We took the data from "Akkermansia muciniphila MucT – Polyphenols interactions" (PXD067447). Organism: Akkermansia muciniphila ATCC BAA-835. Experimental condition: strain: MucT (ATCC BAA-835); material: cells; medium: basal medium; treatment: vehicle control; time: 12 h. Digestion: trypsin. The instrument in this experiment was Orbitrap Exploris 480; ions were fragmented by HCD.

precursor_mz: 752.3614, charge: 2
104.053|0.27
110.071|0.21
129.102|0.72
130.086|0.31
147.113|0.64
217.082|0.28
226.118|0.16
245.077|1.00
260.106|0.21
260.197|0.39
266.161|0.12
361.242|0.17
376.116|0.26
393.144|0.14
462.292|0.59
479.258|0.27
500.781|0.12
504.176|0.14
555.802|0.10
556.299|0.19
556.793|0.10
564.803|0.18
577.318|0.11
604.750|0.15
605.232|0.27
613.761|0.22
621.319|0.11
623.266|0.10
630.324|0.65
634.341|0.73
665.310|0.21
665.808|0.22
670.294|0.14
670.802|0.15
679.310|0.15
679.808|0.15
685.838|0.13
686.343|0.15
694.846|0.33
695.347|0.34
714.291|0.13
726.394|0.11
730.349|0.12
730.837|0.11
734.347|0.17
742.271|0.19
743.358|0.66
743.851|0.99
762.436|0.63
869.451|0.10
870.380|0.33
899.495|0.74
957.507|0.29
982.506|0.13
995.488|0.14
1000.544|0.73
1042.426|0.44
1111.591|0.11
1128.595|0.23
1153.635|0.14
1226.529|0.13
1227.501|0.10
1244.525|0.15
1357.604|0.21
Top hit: DEMQTHKGDTTLK
Estimated confidence: high, 99%
Mods: none
Theoretical neutral mass: 1502.7035 Da
Backbone bonds with an ion: 12 of 12
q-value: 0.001
Source protein: Bifunctional purine biosynthesis protein PurH (purH, B2URE6)
Position in protein: 156-168
Cleavage: one end was not made by the enzyme
What each peak is:
- imm. M, 104.05
- imm. H, 110.07
- y(1)-H2O, 129.10
- y(1)-NH3, 130.09
- y(1), 147.11
- a(2), 217.08
- b(2), 245.08
- internal MQ, 260.11
- y(2), 260.20
- internal HK, 266.16
- y(3), 361.24
- b(3), 376.12
- y(4), 462.29
- b(4), 504.18
- y(10)-H2O 2+, 555.80
- y(10) 2+, 564.80
- y(5), 577.32
- b(11)-H2O 2+, 613.76
- y(11)-H2O 2+, 621.32
- y(11) 2+, 630.32
- y(6), 634.34
- b(12) 2+, 679.31
- b(12) 2+ isotope, 679.81
- y(12)-H2O 2+, 685.84
- y(12)-H2O 2+ isotope, 686.34
- y(12) 2+, 694.85
- y(12) 2+ isotope, 695.35
- precursor-H2O 2+, 743.36
- precursor-NH3 2+, 743.85
- y(7), 762.44
- b(7), 870.38
- y(8), 899.50
- y(9), 1000.54
- b(9), 1042.43
- y(10), 1128.60
- b(11)-NH3, 1227.50
- b(11), 1244.53
- b(12), 1357.60